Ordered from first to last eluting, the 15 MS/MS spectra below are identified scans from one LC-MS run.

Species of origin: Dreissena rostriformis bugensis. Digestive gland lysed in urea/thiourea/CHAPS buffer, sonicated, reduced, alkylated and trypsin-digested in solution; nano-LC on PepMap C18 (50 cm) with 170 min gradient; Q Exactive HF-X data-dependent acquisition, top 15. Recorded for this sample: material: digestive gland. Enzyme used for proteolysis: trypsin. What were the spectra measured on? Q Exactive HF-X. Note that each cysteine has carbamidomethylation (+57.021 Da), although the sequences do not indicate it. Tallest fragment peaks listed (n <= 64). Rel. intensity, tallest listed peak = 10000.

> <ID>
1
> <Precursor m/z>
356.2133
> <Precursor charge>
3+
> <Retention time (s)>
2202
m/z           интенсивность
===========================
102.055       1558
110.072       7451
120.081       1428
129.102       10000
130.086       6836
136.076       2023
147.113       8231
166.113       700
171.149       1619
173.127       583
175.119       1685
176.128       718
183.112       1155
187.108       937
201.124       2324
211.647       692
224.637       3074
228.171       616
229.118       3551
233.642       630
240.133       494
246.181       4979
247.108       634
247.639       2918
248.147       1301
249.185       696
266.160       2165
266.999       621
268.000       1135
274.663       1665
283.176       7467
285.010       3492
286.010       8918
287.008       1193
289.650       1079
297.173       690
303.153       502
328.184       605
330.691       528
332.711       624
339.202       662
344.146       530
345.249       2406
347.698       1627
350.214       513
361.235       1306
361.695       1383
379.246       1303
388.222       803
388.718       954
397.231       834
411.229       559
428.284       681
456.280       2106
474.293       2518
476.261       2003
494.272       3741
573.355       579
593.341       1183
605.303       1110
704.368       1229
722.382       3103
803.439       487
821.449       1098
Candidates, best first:
1. HKLDVEVVK (very strong)
Annotation: {"129.102": "y1-H2O", "147.113": "y1", "110.072": "imm(H)", "130.086": "y1-NH3", "246.181": "y2", "494.272": "b4", "229.118": "int. LD", "722.382": "b6", "247.639": "b4^2", "474.293": "y4", "345.249": "y3", "201.124": "int. LD-CO", "266.160": "b2", "456.280": "y4-H2O", "476.261": "b4-H2O", "102.055": "imm(E)", "361.695": "b6^2", "361.235": "b3-H2O", "379.246": "b3", "248.147": "b2-H2O", "704.368": "b6-H2O", "593.341": "b5", "821.449": "b7", "297.173": "b5^2", "228.171": "y2-H2O", "328.184": "int. LDV", "173.127": "y3^2", "573.355": "y5", "411.229": "b7^2", "344.146": "int. DVE", "803.439": "b7-H2O"}

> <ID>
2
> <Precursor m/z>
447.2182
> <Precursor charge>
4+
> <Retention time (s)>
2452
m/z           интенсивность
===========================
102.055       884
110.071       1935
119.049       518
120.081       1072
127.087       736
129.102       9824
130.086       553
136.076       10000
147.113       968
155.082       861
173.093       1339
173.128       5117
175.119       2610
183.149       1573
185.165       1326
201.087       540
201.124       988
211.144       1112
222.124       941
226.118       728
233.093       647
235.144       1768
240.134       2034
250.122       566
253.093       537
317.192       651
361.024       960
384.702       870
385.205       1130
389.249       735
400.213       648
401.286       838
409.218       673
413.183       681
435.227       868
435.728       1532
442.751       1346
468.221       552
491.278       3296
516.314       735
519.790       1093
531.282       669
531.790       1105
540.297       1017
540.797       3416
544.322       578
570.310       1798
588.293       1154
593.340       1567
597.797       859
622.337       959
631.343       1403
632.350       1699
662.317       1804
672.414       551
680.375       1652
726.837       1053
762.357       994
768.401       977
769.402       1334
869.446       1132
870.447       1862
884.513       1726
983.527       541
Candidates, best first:
1. YVAEEADRKYDEAAR (strong)
Annotation: {"136.076": "imm(Y)", "175.119": "y1", "662.317": "y11^2", "235.144": "a2", "726.837": "y12^2", "762.357": "y13^2", "102.055": "imm(E)", "597.797": "y10^2", "317.192": "y3"}

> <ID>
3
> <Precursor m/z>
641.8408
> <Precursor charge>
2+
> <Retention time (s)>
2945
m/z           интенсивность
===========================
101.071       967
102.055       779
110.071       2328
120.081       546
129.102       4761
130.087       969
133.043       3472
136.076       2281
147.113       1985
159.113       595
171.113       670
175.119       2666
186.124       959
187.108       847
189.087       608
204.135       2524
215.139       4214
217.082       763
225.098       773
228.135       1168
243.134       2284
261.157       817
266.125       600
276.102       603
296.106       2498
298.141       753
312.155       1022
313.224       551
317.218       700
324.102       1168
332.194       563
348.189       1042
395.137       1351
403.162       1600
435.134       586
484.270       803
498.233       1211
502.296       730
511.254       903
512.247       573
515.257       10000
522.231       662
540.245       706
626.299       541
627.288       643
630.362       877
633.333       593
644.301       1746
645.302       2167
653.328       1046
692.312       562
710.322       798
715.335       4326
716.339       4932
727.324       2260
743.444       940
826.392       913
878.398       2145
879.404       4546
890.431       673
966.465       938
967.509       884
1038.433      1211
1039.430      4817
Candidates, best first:
1. DTVSHIQGQIGK (very strong)
Annotation: {"129.102": "y1-H2O", "204.135": "y2", "110.071": "imm(H)", "147.113": "y1", "653.328": "b6", "130.087": "y1-NH3", "101.071": "imm(Q)", "186.124": "y2-H2O", "743.444": "y7", "966.465": "b9", "630.362": "y6", "187.108": "y2-NH3", "484.270": "y9^2", "217.082": "b2", "298.141": "b3-H2O", "502.296": "y5", "540.245": "b5", "317.218": "y3", "522.231": "b5-H2O", "189.087": "a2", "633.333": "p-NH3^2", "512.247": "a5"}
Probably co-isolated: TQHQNTIM[+15.9949]QVSEYSGGK (3+), giving y3 261.157, y4 348.189, y5 511.254, b6 710.322, y7 727.324, y8 826.392

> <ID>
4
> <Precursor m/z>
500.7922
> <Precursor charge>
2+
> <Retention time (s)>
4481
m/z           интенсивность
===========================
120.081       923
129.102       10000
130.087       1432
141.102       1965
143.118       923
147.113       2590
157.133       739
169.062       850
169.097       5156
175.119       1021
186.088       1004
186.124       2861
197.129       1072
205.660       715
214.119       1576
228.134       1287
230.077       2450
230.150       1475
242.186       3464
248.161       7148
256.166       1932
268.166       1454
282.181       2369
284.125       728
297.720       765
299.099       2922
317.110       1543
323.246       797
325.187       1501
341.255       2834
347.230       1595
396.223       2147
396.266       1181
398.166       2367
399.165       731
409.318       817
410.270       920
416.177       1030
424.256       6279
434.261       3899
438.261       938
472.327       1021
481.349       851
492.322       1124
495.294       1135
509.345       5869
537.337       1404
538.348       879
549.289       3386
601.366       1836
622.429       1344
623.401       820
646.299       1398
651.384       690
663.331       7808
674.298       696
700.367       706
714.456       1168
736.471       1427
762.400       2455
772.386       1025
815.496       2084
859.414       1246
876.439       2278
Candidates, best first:
1. GQTLELIAR (strong)
Annotation: {"815.496": "y7", "601.366": "y5", "714.456": "y6", "175.119": "y1", "472.327": "y4", "186.088": "b2", "169.062": "b2-NH3"}

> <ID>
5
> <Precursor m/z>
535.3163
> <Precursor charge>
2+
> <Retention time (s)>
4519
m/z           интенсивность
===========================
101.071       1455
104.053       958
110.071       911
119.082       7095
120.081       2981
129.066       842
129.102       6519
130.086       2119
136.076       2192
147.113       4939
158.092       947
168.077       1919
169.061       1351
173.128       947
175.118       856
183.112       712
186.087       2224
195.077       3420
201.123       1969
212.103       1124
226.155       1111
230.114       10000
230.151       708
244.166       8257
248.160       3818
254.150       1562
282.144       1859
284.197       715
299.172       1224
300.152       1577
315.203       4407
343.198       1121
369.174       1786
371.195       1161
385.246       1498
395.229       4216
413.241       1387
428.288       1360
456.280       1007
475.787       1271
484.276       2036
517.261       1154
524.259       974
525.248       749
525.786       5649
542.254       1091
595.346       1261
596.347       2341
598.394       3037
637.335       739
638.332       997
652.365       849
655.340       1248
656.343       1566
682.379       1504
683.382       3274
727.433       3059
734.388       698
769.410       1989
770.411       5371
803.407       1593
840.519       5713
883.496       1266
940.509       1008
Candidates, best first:
1. TQLEGIIAPK (very strong)
Annotation: {"230.114": "b2", "244.166": "y2", "129.102": "y1-H2O", "840.519": "y8", "147.113": "y1", "315.203": "y3", "727.433": "y7", "598.394": "y6", "130.086": "y1-NH3", "101.071": "imm(Q)", "413.241": "int. LEGI", "428.288": "y4", "475.787": "y9-H2O^2", "371.195": "int. QLE", "212.103": "b2-H2O", "343.198": "b3", "226.155": "y2-H2O", "284.197": "int. GII"}

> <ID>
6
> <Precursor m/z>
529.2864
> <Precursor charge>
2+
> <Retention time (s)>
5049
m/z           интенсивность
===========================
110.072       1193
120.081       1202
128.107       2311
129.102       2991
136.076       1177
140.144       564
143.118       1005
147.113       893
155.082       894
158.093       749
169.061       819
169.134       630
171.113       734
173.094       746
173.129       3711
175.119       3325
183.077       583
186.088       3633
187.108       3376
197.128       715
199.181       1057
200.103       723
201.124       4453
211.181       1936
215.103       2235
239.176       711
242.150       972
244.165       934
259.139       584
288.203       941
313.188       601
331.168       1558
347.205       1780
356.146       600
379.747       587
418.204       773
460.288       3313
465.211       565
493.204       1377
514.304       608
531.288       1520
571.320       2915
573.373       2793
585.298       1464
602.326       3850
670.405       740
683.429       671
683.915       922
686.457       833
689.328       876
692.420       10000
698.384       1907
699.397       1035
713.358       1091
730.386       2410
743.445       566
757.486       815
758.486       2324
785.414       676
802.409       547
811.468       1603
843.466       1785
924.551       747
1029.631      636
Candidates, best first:
1. DVLQAIQDR (very strong)
Annotation: {"602.326": "y5", "187.108": "a2", "175.119": "y1", "730.386": "y6", "215.103": "b2", "843.466": "y7", "531.288": "y4", "585.298": "y5-NH3", "713.358": "y6-NH3", "418.204": "y3", "158.093": "y1-NH3", "313.188": "int. LQA"}
Probably co-isolated: VTPTRTEIIILATR (3+), giving b2 201.124, y3 347.205, y4 460.288, y5 573.373, y6 686.457, b7 785.414, y9 1029.631

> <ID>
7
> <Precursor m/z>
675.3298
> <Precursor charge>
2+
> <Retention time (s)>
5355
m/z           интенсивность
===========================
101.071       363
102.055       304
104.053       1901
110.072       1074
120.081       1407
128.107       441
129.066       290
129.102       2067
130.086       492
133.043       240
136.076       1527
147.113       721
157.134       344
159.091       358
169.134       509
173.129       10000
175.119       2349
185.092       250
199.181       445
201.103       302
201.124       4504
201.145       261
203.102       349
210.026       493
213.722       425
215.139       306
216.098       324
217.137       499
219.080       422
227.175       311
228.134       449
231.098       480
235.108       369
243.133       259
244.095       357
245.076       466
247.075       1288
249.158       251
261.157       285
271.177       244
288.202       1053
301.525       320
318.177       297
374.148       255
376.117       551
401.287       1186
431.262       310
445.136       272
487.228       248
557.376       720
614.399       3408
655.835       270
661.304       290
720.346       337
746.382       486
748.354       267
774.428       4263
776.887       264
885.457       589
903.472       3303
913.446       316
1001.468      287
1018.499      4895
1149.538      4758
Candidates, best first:
1. SIMDECGGVIIR (very strong)
Annotation: {"173.129": "a2", "1018.499": "y9", "1149.538": "y10", "201.124": "b2", "774.428": "y7", "614.399": "y6", "903.472": "y8", "175.119": "y1", "104.053": "imm(M)", "247.075": "int. MD", "401.287": "y3", "288.202": "y2", "557.376": "y5", "885.457": "y8-H2O", "376.117": "int. MDE", "245.076": "int. DE", "199.181": "int. II-CO", "219.080": "int. MD-CO", "227.175": "int. II", "102.055": "imm(E)", "1001.468": "y9-NH3", "374.148": "int. CGGV", "271.177": "y2-NH3", "133.043": "imm(C(cam))"}

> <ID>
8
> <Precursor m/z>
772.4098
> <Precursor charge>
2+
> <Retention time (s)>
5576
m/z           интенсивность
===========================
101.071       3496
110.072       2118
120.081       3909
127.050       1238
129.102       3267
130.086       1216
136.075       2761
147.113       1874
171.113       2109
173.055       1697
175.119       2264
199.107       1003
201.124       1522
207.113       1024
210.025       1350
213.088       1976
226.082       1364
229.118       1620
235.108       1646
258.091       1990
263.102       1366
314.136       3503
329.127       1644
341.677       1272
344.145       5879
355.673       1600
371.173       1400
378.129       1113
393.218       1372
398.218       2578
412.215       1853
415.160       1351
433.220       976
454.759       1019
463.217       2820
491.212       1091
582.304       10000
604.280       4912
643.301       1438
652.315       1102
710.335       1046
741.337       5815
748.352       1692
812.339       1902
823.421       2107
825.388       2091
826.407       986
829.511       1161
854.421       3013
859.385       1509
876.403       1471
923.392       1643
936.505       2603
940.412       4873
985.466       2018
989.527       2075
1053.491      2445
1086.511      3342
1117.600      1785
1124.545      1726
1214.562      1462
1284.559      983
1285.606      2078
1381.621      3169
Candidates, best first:
1. TPDIQCVQIASAIK (strong)
Annotation: {"314.136": "b3", "101.071": "imm(Q)", "129.102": "y1-H2O", "171.113": "a2", "989.527": "y9", "147.113": "y1", "1117.600": "y10", "130.086": "y1-NH3", "829.511": "y8", "199.107": "b2"}

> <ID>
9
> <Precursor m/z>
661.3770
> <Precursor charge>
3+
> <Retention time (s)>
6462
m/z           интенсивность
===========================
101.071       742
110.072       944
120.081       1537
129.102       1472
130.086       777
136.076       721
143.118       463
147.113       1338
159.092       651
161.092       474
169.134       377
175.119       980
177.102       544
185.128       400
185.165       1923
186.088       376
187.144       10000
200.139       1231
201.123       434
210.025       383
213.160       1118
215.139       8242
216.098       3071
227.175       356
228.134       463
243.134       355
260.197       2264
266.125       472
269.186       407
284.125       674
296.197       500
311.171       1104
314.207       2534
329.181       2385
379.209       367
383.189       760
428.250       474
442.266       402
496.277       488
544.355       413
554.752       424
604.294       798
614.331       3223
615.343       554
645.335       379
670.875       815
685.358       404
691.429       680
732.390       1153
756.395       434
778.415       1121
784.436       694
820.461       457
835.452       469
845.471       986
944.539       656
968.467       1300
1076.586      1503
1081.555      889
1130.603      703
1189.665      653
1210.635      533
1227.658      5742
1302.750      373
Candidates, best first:
1. TLVITNLPGEVIKNDDIK (very strong)
Annotation: {"187.144": "a2", "215.139": "b2", "1227.658": "y11", "614.331": "y11^2", "216.098": "int. TN", "314.207": "b3", "329.181": "int. ITN", "260.197": "y2", "185.165": "int. LV-CO", "129.102": "y1-H2O", "147.113": "y1", "200.139": "int. NL-CO", "732.390": "y6", "778.415": "y14^2", "213.160": "int. LV", "311.171": "int. ITN-H2O", "845.471": "y7", "670.875": "y12^2", "604.294": "y5", "130.086": "y1-NH3", "1130.603": "y10", "284.125": "int. PGE", "944.539": "y8", "1210.635": "y11-NH3", "296.197": "b3-H2O", "496.277": "int. PGEVI", "428.250": "int. VITN", "228.134": "int. NL", "442.266": "int. ITNL"}

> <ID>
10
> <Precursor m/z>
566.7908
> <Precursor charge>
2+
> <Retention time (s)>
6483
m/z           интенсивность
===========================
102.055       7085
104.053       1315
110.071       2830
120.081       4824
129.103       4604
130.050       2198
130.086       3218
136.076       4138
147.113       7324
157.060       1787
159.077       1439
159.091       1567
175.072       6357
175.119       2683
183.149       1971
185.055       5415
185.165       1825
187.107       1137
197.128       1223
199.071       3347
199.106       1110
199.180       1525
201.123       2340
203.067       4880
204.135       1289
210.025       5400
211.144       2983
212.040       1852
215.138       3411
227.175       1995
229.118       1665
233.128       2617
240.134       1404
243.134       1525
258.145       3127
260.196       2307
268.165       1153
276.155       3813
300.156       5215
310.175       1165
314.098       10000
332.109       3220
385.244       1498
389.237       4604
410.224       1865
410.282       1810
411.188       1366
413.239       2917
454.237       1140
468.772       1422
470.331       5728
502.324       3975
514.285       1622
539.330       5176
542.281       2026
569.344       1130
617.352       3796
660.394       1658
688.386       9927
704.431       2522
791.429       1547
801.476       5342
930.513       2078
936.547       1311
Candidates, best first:
1. DSELADILEK (very strong)
Annotation: {"314.098": "b3-H2O", "688.386": "y6", "147.113": "y1", "102.055": "imm(E)", "175.072": "a2", "185.055": "b2-H2O", "801.476": "y7", "300.156": "int. LAD", "203.067": "b2", "129.103": "y1-H2O", "389.237": "y3", "502.324": "y4", "276.155": "y2", "617.352": "y5", "332.109": "b3", "130.086": "y1-NH3", "258.145": "y2-H2O", "413.239": "int. LADI", "930.513": "y8"}

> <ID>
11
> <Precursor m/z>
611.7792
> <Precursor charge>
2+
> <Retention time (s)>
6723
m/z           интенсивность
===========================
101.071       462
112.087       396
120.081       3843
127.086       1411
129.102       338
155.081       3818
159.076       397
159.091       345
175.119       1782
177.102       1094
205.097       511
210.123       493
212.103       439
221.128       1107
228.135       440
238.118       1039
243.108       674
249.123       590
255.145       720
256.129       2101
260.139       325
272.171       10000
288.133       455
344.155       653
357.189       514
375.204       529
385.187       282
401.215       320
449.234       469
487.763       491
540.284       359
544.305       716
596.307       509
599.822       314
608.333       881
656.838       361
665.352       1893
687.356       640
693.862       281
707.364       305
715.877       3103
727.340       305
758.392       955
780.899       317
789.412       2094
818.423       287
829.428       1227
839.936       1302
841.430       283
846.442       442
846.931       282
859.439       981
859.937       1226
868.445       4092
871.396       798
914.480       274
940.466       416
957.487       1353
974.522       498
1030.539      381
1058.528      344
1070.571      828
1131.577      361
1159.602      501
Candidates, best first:
1. GFFGSMFGGSTK (strong)
Annotation: {"120.081": "imm(F)", "177.102": "a2", "871.396": "y9", "205.097": "b2", "596.307": "y6", "449.234": "y5", "129.102": "y1-H2O", "727.340": "y7"}

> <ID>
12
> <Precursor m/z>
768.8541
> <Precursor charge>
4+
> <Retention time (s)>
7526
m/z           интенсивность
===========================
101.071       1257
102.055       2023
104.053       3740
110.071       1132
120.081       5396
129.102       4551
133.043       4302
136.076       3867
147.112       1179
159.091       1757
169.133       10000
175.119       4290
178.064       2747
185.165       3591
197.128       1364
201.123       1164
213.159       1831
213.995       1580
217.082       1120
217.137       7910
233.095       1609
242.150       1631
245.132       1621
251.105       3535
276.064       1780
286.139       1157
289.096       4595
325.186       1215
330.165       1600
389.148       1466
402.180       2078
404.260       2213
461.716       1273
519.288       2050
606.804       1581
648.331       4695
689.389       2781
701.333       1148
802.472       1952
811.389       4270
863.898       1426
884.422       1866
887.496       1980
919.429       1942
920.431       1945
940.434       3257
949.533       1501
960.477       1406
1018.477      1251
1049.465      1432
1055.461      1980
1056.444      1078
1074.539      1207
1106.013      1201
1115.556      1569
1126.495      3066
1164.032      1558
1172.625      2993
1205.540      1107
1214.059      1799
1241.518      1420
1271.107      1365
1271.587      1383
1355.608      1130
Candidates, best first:
1. LMCQLTDLEELKEDLDADEYEDTKR (very strong)
Annotation: {"217.137": "a2", "648.331": "y5", "133.043": "imm(C(cam))", "175.119": "y1", "811.389": "y6", "136.076": "imm(Y)", "104.053": "imm(M)", "940.434": "y7", "1126.495": "y9", "404.260": "y3", "402.180": "int. CQL", "519.288": "y4", "102.055": "imm(E)", "1055.461": "y8", "920.431": "y15^2", "1214.059": "y20^2", "245.132": "b2", "330.165": "int. LTD", "1049.465": "y17^2", "863.898": "y14^2", "1241.518": "y10", "461.716": "y7-H2O^2", "101.071": "imm(Q)", "1106.013": "y18^2", "1205.540": "y20-NH3^2"}

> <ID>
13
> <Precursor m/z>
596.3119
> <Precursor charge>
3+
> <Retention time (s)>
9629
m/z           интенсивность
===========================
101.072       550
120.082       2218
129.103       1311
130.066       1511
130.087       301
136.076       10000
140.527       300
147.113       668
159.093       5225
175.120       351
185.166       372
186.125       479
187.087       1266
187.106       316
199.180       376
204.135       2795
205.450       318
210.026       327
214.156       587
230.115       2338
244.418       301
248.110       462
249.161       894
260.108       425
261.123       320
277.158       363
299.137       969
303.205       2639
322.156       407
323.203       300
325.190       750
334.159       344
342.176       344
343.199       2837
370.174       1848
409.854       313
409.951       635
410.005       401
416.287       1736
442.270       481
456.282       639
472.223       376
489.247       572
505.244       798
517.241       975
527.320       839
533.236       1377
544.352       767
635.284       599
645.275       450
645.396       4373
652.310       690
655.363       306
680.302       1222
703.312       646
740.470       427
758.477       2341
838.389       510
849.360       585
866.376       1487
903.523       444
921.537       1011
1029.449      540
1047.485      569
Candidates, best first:
1. YPSNAFWYLTQIVGK (very strong)
Annotation: {"136.076": "imm(Y)", "159.093": "imm(W)", "645.396": "y6", "343.199": "int. LTQ", "204.135": "y2", "303.205": "y3", "758.477": "y7", "230.115": "int. TQ", "120.082": "imm(F)", "370.174": "int. PSNA", "416.287": "y4", "866.376": "b7", "533.236": "b5", "129.103": "y1-H2O", "680.302": "b6", "921.537": "y8", "517.241": "int. PSNAF", "299.137": "int. PSN", "527.320": "y5-NH3", "505.244": "a5", "544.352": "y5", "325.190": "int. LTQ-H2O", "652.310": "a6", "147.113": "y1", "456.282": "int. LTQI", "849.360": "b7-NH3", "101.072": "imm(Q)", "1029.449": "b8", "838.389": "a7", "442.270": "int. TQIV", "186.125": "y2-H2O", "903.523": "y8-H2O", "740.470": "y7-H2O", "261.123": "b2", "187.106": "y2-NH3", "130.087": "y1-NH3", "323.203": "y6^2"}

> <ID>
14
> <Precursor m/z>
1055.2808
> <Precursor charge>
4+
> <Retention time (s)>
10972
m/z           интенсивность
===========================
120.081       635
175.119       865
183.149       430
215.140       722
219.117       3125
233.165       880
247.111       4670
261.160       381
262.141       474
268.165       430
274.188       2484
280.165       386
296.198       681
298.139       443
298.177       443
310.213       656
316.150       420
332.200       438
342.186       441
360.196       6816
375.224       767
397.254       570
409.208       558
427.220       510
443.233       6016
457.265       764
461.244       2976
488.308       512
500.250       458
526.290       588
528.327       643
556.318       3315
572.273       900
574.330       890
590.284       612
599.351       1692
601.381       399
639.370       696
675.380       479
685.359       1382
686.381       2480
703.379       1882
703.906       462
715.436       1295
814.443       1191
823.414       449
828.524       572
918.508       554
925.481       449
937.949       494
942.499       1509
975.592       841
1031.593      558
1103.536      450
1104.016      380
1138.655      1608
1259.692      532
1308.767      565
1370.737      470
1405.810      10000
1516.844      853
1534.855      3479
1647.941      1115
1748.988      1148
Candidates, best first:
1. FLGPEIFFHPEFSNPDFTTPISEVVDTVIQQSPIDVR (strong)
Annotation: {"274.188": "y2", "686.381": "y6", "599.351": "y5", "942.499": "y8", "814.443": "y7", "233.165": "a2", "175.119": "y1", "120.081": "imm(F)", "937.949": "b16^2", "1370.737": "y12", "925.481": "y8-NH3", "261.160": "b2", "1104.016": "b19-NH3^2"}

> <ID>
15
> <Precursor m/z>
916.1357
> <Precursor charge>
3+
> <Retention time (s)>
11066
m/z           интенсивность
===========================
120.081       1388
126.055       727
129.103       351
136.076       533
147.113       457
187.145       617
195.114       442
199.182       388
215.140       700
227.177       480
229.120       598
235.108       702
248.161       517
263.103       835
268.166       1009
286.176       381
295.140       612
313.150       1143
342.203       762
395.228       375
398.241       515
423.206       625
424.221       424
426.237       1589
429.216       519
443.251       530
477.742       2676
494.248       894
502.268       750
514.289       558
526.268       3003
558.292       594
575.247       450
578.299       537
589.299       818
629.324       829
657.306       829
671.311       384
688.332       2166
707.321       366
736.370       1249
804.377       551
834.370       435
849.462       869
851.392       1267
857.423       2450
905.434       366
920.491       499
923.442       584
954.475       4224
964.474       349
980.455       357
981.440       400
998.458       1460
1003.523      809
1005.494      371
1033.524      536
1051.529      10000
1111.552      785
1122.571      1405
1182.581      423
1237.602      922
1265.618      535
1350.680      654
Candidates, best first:
1. FDPTNIYFIATLLDAPPPMAYFTK (very strong)
Annotation: {"1051.529": "y9", "954.475": "y8", "526.268": "y9^2", "477.742": "y8^2", "857.423": "y7", "688.332": "b6", "426.237": "int. PTNI", "998.458": "b8", "1122.571": "y10", "120.081": "imm(F)", "851.392": "b7", "736.370": "int. PTNIYF", "313.150": "int. PTN", "268.166": "int. IAT-H2O", "1237.602": "y11", "263.103": "b2", "657.306": "int. PPPMAY", "629.324": "y5", "589.299": "int. PTNIY", "1111.552": "b9", "342.203": "int. LLD", "235.108": "a2", "215.140": "int. TL", "1350.680": "y12", "423.206": "int. PPPM", "187.145": "int. TL-CO", "295.140": "int. PTN-H2O", "229.120": "int. LD", "558.292": "y4", "1033.524": "y9-H2O", "1265.618": "b11-H2O", "136.076": "imm(Y)", "443.251": "int. TLLD", "429.216": "y7^2", "248.161": "y2", "227.177": "int. LL", "147.113": "y1", "575.247": "b5", "195.114": "int. PP", "834.370": "b7-NH3", "424.221": "int. IYF", "1182.581": "b10", "981.440": "b8-NH3", "199.182": "int. LL-CO", "671.311": "b6-NH3", "286.176": "int. IAT", "395.228": "y3", "707.321": "int. PPMAYF", "980.455": "b8-H2O", "129.103": "y1-H2O"}